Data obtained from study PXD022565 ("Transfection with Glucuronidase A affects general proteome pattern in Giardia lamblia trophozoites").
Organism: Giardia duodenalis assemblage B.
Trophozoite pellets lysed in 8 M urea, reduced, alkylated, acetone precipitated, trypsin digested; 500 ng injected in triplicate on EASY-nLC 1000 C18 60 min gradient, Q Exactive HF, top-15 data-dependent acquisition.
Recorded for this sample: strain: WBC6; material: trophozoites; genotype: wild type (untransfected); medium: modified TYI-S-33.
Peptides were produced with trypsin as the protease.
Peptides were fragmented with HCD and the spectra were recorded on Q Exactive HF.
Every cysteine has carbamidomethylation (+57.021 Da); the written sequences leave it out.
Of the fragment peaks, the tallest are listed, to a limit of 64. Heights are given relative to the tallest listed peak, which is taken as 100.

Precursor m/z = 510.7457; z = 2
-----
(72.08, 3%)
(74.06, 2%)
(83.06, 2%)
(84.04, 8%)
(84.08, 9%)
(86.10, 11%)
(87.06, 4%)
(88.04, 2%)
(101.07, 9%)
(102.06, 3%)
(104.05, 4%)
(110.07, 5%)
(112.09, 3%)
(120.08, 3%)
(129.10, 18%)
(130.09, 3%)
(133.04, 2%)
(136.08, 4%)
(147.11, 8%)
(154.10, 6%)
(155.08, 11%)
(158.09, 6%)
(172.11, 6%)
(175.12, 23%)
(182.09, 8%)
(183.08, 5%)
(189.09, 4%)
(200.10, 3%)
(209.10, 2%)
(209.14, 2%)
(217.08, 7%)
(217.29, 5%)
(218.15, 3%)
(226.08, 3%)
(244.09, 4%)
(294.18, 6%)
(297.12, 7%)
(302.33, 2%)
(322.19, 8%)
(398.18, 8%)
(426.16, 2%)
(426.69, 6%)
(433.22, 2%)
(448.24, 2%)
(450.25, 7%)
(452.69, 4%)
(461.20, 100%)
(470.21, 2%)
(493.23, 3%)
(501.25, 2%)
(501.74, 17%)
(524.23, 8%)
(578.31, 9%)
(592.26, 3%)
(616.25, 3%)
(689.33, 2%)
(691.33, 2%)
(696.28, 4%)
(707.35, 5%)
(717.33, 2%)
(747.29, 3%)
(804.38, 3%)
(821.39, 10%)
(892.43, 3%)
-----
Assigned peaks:
ion	m/z
y1	175.12
y2	322.19
y3	450.25
y4	578.31
y5	707.35
y6	821.39
y7	892.43
b2	200.10
y1-NH3	158.09
y3-NH3	433.22
b2-H2O	182.09
b2-NH3	183.08
b3-NH3	297.12
b4-NH3	426.16
a1	101.07
a2	172.11
p-H2O^2+	501.74
immonium E-H2O	84.04
immonium N	87.06
immonium E	102.06
immonium R-NH3	112.09
immonium F	120.08
Peptide candidates:
1. QANEQQFR (99%)
Formula: C42H65N15O15
Calculated monoisotopic mass: 1019.4785 Da
Mass error: -1.6 ppm
Share of listed intensity explained: 35%
Backbone bonds with an ion: 7 of 7
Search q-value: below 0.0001
Observed mass: 1019.477 Da